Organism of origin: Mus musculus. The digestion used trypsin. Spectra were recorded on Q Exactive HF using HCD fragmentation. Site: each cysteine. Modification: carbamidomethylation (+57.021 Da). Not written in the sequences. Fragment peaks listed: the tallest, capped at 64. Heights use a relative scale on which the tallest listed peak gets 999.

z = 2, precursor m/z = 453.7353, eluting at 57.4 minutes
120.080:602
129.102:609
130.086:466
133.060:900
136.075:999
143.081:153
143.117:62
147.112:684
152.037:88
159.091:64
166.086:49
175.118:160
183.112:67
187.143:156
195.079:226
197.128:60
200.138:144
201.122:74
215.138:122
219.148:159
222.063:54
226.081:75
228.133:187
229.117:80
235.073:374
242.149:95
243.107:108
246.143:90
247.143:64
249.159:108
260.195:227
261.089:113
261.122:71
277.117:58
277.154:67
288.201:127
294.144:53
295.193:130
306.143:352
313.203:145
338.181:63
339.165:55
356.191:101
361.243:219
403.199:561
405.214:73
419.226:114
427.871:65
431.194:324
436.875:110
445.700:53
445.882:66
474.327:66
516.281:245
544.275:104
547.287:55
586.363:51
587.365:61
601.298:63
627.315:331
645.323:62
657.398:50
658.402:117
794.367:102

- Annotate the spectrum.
  133.06 -> y_1; 246.14 -> y_2; 143.08 -> b_2; 306.14 -> b_3; 419.23 -> b_4; 547.29 -> b_5; 228.13 -> y_2-H2O; 229.12 -> y_2-NH3; 356.19 -> internal LQN; 405.21 -> internal YLQ; 136.08 -> Y immonium

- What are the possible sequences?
  AAYLQNLN (0.99)